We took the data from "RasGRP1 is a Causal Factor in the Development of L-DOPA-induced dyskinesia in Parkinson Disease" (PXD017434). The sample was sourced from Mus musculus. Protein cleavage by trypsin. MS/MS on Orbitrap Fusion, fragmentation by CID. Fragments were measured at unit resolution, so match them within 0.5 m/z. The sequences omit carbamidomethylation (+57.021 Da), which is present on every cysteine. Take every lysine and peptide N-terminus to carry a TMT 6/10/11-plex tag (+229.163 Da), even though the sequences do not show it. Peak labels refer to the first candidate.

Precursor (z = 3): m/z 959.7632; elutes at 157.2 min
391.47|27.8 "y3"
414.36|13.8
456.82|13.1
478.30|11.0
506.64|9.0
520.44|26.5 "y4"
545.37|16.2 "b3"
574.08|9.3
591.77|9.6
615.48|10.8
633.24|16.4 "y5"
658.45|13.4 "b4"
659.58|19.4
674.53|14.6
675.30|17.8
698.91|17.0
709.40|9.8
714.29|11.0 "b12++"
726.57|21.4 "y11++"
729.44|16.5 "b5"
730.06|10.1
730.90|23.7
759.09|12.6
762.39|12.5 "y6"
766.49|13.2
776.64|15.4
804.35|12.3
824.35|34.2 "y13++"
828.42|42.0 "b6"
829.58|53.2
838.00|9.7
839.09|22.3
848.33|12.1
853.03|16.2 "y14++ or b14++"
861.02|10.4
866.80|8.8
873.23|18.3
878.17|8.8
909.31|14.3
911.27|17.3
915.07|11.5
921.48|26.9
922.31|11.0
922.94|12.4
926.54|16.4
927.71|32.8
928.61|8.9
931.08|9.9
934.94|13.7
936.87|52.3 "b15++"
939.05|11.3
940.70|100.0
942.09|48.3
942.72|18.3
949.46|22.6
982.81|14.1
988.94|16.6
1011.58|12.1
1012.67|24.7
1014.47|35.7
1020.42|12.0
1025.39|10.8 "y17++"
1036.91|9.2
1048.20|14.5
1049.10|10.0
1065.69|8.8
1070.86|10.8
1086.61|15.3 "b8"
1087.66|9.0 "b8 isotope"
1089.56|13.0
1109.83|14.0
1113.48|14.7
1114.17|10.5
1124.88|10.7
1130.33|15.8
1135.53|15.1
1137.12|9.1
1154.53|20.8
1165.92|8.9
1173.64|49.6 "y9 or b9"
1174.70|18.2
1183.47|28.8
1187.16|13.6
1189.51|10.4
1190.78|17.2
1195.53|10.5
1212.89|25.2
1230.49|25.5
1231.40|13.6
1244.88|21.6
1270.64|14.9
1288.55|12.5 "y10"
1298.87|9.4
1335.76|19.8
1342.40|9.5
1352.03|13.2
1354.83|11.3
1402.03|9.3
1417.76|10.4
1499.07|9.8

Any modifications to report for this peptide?
Yes, list phosphorylation on S15.

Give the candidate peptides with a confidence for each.
  SEVIAVEESGPVYDS[Phospho]EDELEESR, high
  SEVIAVEESGPVY[Phospho]DSEDELEESR, very low